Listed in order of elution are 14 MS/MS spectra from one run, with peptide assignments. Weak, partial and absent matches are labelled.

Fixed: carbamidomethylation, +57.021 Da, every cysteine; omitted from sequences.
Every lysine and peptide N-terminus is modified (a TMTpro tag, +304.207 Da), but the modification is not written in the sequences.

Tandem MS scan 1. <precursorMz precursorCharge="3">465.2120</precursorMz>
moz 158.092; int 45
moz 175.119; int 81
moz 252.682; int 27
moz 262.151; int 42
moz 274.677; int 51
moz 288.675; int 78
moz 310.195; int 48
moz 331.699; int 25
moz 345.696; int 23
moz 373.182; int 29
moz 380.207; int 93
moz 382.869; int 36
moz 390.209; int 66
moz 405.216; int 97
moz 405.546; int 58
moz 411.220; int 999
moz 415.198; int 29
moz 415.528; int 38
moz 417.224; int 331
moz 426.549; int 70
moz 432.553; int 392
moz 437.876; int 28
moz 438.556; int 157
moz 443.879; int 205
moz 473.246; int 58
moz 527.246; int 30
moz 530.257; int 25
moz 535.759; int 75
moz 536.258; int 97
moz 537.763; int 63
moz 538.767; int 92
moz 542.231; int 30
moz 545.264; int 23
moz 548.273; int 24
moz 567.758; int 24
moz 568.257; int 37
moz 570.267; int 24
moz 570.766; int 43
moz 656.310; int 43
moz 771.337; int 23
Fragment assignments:
* 175.119 = y1
* 262.151 = y2
* 390.209 = y3
* 288.675 = b2++
* 345.696 = b3++
* 158.092 = y1-NH3
* 373.182 = y3-NH3
* 473.246 = y4-CH4SO
* 380.207 = b4-H3PO4++
* 432.553 = precursor-H3PO4+++
* 443.879 = precursor-CH4SO+++
Plausible peptides:
* RDNS[Phospho]M[Oxidation]QSR (confidence 99%)
Theoretical neutral mass: 1392.6142 Da
Precursor mass error: +0.0 ppm
Cleavages seen: 5 of 7

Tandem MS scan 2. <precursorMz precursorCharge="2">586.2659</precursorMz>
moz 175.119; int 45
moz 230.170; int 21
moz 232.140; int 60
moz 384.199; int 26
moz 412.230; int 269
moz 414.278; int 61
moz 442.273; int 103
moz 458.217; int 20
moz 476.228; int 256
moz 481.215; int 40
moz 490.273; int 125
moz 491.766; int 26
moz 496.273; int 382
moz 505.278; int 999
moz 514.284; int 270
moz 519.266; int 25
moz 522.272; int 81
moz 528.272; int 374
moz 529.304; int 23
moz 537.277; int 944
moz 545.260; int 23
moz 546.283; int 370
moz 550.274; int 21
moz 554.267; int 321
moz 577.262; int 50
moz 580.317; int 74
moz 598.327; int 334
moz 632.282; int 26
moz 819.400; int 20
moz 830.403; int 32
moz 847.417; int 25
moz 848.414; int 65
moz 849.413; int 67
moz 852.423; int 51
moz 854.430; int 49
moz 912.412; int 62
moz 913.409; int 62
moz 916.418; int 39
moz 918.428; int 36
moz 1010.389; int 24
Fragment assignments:
* 175.119 = y1
* 232.140 = y2
* 476.228 = y4
* 442.273 = b1
* 529.304 = b2
* 412.230 = y4-CH4SO
* 458.217 = y4-H2O
* 632.282 = y6-H3PO4
* 598.327 = b3-H3PO4
* 414.278 = a1
* 537.277 = precursor-H3PO4++
* 554.267 = precursor-CH4SO++
* 577.262 = precursor-H2O++
Plausible peptides:
* HSS[Phospho]PM[Oxidation]GR (confidence 99%)
Theoretical neutral mass: 1170.5177 Da
Precursor mass error: -0.4 ppm
Cleavages seen: 5 of 6

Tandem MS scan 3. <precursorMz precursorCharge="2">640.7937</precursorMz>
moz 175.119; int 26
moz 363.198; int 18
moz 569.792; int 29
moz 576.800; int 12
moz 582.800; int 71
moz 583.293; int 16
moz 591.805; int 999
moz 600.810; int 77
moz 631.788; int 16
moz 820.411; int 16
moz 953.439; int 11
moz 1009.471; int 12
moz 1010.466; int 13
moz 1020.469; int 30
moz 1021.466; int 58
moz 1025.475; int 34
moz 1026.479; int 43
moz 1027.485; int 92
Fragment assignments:
* 175.119 = y1
* 363.198 = y3
* 820.411 = b6-H3PO4
* 591.805 = precursor-H3PO4++
* 631.788 = precursor-H2O++
Plausible peptides:
* S[Phospho]GSSQSTSR (confidence 30%)
* SGS[Phospho]SQSTSR (confidence 20%)
* SGSS[Phospho]QSTSR (confidence 20%)
* SGSSQS[Phospho]TSR (confidence 15%)

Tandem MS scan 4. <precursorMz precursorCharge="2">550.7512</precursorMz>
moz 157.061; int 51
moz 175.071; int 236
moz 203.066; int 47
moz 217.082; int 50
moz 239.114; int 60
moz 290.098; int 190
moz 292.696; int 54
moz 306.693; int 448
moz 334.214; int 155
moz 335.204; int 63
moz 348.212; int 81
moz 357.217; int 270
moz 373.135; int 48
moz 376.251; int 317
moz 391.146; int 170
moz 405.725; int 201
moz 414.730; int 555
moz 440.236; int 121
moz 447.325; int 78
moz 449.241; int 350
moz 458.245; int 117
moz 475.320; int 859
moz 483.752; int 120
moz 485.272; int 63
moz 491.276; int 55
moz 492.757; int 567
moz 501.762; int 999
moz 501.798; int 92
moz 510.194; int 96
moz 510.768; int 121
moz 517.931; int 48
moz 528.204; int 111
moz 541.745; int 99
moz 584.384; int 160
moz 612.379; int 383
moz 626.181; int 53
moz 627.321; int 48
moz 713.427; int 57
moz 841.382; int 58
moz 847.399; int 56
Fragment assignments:
* 626.181 = y5
* 376.251 = b1
* 475.320 = b2
* 612.379 = b3
* 713.427 = b4
* 357.217 = b4++
* 414.730 = b5++
* 175.071 = y2-H3PO4
* 290.098 = y3-H3PO4
* 391.146 = y4-H3PO4
* 528.204 = y5-H3PO4
* 348.212 = b4-H2O++
* 405.725 = b5-H2O++
* 449.241 = b6-H3PO4++
* 447.325 = a2
* 584.384 = a3
* 501.762 = precursor-H3PO4++
* 541.745 = precursor-H2O++
* 217.082 = internal TD
* 239.114 = internal HT
Plausible peptides:
* AVHTDS[Phospho]S (confidence 75%)
* AVHTDSS[Phospho] (confidence 20%)

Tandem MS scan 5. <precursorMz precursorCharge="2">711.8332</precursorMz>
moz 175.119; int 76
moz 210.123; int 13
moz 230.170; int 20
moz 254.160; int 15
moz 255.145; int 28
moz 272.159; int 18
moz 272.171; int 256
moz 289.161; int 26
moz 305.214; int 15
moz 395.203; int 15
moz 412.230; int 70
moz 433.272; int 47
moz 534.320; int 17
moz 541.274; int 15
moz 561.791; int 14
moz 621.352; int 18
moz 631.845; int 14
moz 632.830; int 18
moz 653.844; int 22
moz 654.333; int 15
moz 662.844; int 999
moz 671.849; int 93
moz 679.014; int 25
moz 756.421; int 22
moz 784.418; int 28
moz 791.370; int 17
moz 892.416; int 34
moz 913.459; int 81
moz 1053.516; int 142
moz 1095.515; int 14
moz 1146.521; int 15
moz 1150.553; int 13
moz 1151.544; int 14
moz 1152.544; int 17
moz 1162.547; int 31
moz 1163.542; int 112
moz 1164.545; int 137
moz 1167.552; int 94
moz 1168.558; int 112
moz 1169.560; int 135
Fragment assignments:
* 175.119 = y1
* 272.171 = y2
* 433.272 = b1
* 534.320 = b2
* 621.352 = b3
* 784.418 = b4
* 913.459 = b5
* 254.160 = y2-H2O
* 255.145 = y2-NH3
* 412.230 = y4-H3PO4
* 541.274 = y5-H3PO4
* 791.370 = y7-H3PO4
* 892.416 = y8-H3PO4
* 1053.516 = b7-H3PO4
* 756.421 = a4
* 662.844 = precursor-H3PO4++
* 305.214 = cleaved tag
Plausible peptides:
* QTSYEAS[Phospho]PR (confidence 99%)
Theoretical neutral mass: 1421.6513 Da
Precursor mass error: +0.4 ppm
Cleavages seen: 7 of 8

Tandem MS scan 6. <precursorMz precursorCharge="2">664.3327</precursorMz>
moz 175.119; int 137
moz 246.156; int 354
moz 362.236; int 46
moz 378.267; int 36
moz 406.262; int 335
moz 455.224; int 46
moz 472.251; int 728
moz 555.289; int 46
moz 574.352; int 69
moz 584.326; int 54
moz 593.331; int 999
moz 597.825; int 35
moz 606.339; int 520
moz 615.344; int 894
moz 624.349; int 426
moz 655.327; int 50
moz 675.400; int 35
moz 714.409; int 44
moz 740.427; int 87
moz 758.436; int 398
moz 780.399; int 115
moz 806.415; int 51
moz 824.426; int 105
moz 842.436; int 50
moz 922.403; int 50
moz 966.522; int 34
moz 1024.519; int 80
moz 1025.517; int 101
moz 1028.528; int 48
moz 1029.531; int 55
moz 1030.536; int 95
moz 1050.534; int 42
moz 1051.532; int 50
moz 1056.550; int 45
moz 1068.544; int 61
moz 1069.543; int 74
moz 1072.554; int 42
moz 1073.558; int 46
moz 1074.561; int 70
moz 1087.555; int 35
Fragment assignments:
* 175.119 = y1
* 246.156 = y2
* 472.251 = y4
* 922.403 = y8
* 406.262 = b1
* 574.352 = b3
* 675.400 = b4
* 455.224 = y4-NH3
* 555.289 = y5-H3PO4
* 824.426 = y8-H3PO4
* 758.436 = b5-H3PO4
* 378.267 = a1
* 615.344 = precursor-H3PO4++
* 655.327 = precursor-H2O++
Plausible peptides:
* TPATT[Phospho]PEAR (confidence 99%)
Theoretical neutral mass: 1326.6505 Da
Precursor mass error: +0.2 ppm
Cleavages seen: 6 of 8

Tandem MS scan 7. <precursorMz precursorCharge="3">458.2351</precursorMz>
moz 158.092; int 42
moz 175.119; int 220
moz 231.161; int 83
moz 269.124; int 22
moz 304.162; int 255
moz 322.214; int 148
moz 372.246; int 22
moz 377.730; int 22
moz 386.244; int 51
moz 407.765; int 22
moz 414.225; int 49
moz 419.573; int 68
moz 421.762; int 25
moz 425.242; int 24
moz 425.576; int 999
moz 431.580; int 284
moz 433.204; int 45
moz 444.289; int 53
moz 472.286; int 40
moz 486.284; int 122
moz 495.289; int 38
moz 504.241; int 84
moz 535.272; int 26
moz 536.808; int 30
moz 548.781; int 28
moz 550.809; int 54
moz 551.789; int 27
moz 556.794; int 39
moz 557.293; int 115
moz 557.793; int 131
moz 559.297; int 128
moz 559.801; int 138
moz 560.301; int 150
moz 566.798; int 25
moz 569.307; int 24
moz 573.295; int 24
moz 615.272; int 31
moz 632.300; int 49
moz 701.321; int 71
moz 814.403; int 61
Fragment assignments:
* 175.119 = y1
* 304.162 = y2
* 433.204 = y3
* 504.241 = y4
* 632.300 = y5
* 231.161 = b1++
* 535.272 = b6++
* 158.092 = y1-NH3
* 615.272 = y5-NH3
* 701.321 = y6-H3PO4
* 814.403 = y7-H3PO4
* 322.214 = b3-H3PO4++
* 386.244 = b4-H3PO4++
* 421.762 = b5-H3PO4++
* 486.284 = b6-H3PO4++
* 550.809 = b7-H3PO4++
* 425.576 = precursor-H3PO4+++
Plausible peptides:
* RLS[Phospho]QAEER (confidence 99%)
Theoretical neutral mass: 1371.6832 Da
Precursor mass error: +0.2 ppm
Cleavages seen: 6 of 7

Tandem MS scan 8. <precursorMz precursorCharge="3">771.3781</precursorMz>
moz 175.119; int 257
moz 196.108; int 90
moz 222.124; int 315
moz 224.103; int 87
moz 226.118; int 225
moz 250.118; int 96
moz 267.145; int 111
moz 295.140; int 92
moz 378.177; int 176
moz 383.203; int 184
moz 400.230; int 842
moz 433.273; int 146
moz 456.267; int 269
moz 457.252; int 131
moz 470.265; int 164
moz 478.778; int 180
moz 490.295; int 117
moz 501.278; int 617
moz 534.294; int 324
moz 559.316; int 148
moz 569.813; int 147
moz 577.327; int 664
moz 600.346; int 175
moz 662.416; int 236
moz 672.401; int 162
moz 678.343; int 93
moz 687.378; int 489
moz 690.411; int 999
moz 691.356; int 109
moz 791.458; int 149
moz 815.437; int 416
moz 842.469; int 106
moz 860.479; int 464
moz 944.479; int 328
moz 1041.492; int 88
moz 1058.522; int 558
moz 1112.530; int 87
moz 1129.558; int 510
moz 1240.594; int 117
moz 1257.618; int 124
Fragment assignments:
* 175.119 = y1
* 400.230 = y3
* 501.278 = y4
* 600.346 = y5
* 687.378 = y6
* 815.437 = y7
* 944.479 = y8
* 1058.522 = y9
* 1129.558 = y10
* 1257.618 = y11
* 433.273 = b1
* 490.295 = b2
* 577.327 = b3
* 690.411 = b4
* 791.458 = b5
* 383.203 = y3-NH3
* 1041.492 = y9-NH3
* 1112.530 = y10-NH3
* 1240.594 = y11-NH3
* 559.316 = b3-H2O
* 672.401 = b4-H2O
* 860.479 = b6-H3PO4
* 662.416 = a4
* 226.118 = internal PQ
Plausible peptides:
* QGSITS[Phospho]PQANEQSVTPQR (confidence 98%)
Theoretical neutral mass: 2311.1130 Da
Precursor mass error: -0.2 ppm
Cleavages seen: 15 of 17

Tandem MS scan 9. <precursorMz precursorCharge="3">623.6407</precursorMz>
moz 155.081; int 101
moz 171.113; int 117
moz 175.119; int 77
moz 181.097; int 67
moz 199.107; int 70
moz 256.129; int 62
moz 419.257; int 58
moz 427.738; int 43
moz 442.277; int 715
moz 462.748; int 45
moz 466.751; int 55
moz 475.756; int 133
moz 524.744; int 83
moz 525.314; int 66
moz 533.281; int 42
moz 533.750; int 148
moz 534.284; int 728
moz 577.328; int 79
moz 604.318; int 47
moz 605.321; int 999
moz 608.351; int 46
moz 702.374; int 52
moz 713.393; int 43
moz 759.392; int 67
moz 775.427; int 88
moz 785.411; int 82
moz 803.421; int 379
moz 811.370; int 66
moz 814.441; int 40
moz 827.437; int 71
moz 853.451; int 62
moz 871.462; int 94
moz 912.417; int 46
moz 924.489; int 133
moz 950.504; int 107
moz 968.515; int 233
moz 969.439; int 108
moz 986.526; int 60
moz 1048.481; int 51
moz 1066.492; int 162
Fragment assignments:
* 175.119 = y1
* 442.277 = y4
* 811.370 = y7
* 912.417 = y8
* 969.439 = y9
* 1066.492 = y10
* 533.750 = y10++
* 419.257 = b1
* 534.284 = b2
* 605.321 = b3
* 702.374 = b4
* 803.421 = b5
* 525.314 = y5-H3PO4
* 713.393 = y7-H3PO4
* 814.441 = y8-H3PO4
* 871.462 = y9-H3PO4
* 968.515 = y10-H3PO4
* 1048.481 = y10-H2O
* 524.744 = y10-H2O++
* 785.411 = b5-H2O
* 577.328 = a3
* 775.427 = a5
* 155.081 = internal PG
* 171.113 = internal GL
* 181.097 = internal PT-H2O
* 199.107 = internal PT
* 256.129 = internal TPG
Plausible peptides:
* NDAPTPGTSTT[Phospho]PGLR (confidence 95%)
Theoretical neutral mass: 1867.9002 Da
Precursor mass error: +0.1 ppm
Cleavages seen: 10 of 14

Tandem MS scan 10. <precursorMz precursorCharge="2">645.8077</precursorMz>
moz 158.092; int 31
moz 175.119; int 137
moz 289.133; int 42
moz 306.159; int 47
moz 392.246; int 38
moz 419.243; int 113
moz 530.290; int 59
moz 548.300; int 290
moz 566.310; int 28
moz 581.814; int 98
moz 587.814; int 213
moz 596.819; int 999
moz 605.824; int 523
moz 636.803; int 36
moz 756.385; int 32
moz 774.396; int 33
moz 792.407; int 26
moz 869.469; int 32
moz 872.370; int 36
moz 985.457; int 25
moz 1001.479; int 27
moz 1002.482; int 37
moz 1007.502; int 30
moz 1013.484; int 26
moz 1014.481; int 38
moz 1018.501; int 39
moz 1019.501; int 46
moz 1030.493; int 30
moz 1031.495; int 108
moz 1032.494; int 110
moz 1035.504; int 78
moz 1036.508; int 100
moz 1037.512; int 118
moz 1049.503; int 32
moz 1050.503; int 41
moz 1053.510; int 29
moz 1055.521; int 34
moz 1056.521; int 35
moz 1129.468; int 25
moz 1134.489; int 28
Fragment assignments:
* 175.119 = y1
* 306.159 = y2
* 419.243 = y3
* 392.246 = b1
* 872.370 = b5
* 985.457 = b6
* 158.092 = y1-NH3
* 289.133 = y2-NH3
* 548.300 = b3-H3PO4
* 774.396 = b5-H3PO4
* 596.819 = precursor-H3PO4++
* 636.803 = precursor-H2O++
Plausible peptides:
* SSS[Phospho]PELMR (confidence 75%)
* SS[Phospho]SPELMR (confidence 25%)

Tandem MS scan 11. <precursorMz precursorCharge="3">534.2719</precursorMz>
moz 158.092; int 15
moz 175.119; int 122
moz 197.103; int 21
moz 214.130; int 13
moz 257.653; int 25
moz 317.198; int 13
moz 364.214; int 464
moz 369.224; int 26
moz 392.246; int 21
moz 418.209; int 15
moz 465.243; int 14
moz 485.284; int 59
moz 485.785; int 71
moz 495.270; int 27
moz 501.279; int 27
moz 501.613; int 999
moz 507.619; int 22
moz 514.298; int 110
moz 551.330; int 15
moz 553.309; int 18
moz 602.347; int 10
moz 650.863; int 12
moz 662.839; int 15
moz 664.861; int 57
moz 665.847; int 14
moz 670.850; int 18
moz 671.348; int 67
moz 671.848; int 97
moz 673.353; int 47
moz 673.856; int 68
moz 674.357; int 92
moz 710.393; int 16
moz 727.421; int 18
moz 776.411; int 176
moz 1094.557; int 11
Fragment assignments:
* 175.119 = y1
* 514.298 = y4
* 257.653 = y4++
* 727.421 = y6
* 364.214 = y6++
* 465.243 = y8++
* 392.246 = b1
* 158.092 = y1-NH3
* 710.393 = y6-NH3
* 776.411 = b5-H3PO4
* 495.270 = b7-H3PO4++
* 664.861 = b10-H3PO4++
* 501.613 = precursor-H3PO4+++
* 214.130 = internal GR
Plausible peptides:
* SIS[Phospho]SDGRPLER (confidence 85%)
* S[Phospho]ISSDGRPLER (confidence 5%)
* SISS[Phospho]DGRPLER (confidence 5%)
Theoretical neutral mass: 1599.7942 Da
Precursor mass error: -0.2 ppm
Cleavages seen: 5 of 10

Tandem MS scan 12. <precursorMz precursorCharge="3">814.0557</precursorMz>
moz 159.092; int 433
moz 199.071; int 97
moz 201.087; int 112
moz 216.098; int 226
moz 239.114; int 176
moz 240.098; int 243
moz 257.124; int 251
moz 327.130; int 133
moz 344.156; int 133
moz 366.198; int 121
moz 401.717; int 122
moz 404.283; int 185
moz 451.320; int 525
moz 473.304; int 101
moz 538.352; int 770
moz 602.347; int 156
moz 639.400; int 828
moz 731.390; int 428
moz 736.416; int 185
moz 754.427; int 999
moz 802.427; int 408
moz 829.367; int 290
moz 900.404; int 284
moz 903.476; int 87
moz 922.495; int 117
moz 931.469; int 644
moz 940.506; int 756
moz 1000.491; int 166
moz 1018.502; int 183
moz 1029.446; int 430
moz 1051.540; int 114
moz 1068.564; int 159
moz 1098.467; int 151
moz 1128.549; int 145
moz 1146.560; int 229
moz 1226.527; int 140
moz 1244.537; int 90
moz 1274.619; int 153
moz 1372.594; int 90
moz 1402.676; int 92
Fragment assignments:
* 451.320 = y1
* 538.352 = y2
* 639.400 = y3
* 754.427 = y4
* 940.506 = y5
* 1068.564 = y6
* 404.283 = b1
* 829.367 = b4
* 900.404 = b5
* 1029.446 = b6
* 1244.537 = b8
* 1372.594 = b9
* 736.416 = y4-H2O
* 922.495 = y5-H2O
* 1051.540 = y6-NH3
* 473.304 = b2-H3PO4
* 602.347 = b3-H3PO4
* 731.390 = b4-H3PO4
* 802.427 = b5-H3PO4
* 931.469 = b6-H3PO4
* 1018.502 = b7-H3PO4
* 1098.467 = b7-H2O
* 1146.560 = b8-H3PO4
* 1226.527 = b8-H2O
* 1274.619 = b9-H3PO4
* 1402.676 = b10-H3PO4
* 201.087 = internal EA
* 216.098 = internal SQ
* 257.124 = internal QQ
* 344.156 = internal SQQ
* 159.092 = imm W
Plausible peptides:
* VS[Phospho]EEAESQQQWDTSK (confidence 99%)
Theoretical neutral mass: 2439.1452 Da
Precursor mass error: +0.0 ppm
Cleavages seen: 11 of 14

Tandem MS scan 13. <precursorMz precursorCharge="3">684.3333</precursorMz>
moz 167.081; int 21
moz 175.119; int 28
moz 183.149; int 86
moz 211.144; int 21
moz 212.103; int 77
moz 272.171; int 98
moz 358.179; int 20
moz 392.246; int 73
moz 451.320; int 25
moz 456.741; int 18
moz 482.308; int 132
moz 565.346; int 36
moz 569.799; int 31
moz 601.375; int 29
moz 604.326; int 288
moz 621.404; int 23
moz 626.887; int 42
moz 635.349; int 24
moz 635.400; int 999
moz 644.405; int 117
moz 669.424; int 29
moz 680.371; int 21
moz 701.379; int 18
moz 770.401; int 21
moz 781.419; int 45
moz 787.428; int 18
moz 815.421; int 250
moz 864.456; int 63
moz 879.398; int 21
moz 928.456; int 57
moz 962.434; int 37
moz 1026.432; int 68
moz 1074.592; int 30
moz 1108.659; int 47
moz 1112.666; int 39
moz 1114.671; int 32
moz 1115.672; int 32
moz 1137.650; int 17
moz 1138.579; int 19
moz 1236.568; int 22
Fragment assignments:
* 175.119 = y1
* 272.171 = y2
* 482.308 = y4
* 879.398 = y7
* 1026.432 = y8
* 1236.568 = y10
* 392.246 = b1
* 604.326 = b3
* 701.379 = b4
* 815.421 = b5
* 565.346 = y5-H3PO4
* 680.371 = y6-H3PO4
* 781.419 = y7-H3PO4
* 928.456 = y8-H3PO4
* 962.434 = y8-CH4SO
* 569.799 = y10-H3PO4++
* 787.428 = a5
* 358.179 = internal PIM[Oxidation]
Plausible peptides:
* SPDPNPIM[Oxidation]TDT[Phospho]PIPR (confidence 98%)
Theoretical neutral mass: 2049.9767 Da
Precursor mass error: +0.7 ppm
Cleavages seen: 9 of 14

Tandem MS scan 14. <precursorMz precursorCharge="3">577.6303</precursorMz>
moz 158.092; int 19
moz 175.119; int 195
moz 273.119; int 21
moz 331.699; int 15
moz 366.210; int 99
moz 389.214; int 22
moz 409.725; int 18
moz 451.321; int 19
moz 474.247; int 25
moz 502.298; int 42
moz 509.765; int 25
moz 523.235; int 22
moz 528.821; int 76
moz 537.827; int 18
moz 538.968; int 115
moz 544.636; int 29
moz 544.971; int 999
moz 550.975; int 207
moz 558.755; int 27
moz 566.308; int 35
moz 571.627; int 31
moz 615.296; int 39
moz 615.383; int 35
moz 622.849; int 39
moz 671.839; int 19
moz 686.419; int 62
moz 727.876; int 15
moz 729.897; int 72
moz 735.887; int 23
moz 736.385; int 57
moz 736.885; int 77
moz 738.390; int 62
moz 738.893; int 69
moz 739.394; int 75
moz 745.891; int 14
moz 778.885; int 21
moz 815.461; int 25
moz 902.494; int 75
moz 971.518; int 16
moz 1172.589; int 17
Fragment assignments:
* 175.119 = y1
* 389.214 = y3
* 502.298 = y4
* 615.383 = y5
* 686.419 = y6
* 815.461 = y7
* 902.494 = y8
* 331.699 = b3++
* 523.235 = b6++
* 558.755 = b7++
* 615.296 = b8++
* 671.839 = b9++
* 778.885 = b11++
* 158.092 = y1-NH3
* 273.119 = y2-NH3
* 971.518 = y9-H3PO4
* 1172.589 = y11-H3PO4
* 366.210 = b4-H3PO4++
* 409.725 = b5-H3PO4++
* 474.247 = b6-H3PO4++
* 509.765 = b7-H3PO4++
* 566.308 = b8-H3PO4++
* 622.849 = b9-H3PO4++
* 729.897 = b11-H3PO4++
* 544.971 = precursor-H3PO4+++
* 571.627 = precursor-H2O+++
Plausible peptides:
* RSNS[Phospho]SEALLVDR (confidence 95%)
Theoretical neutral mass: 1729.8685 Da
Precursor mass error: +0.3 ppm
Cleavages seen: 8 of 11

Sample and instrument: The specimen is from Homo sapiens. Sample details: run type: fraction series; extract: Fe-NTA phosphopeptide enrichment; fraction: 19. Cleaved with trypsin. Fragment spectra were generated by HCD and measured on Orbitrap Ascend.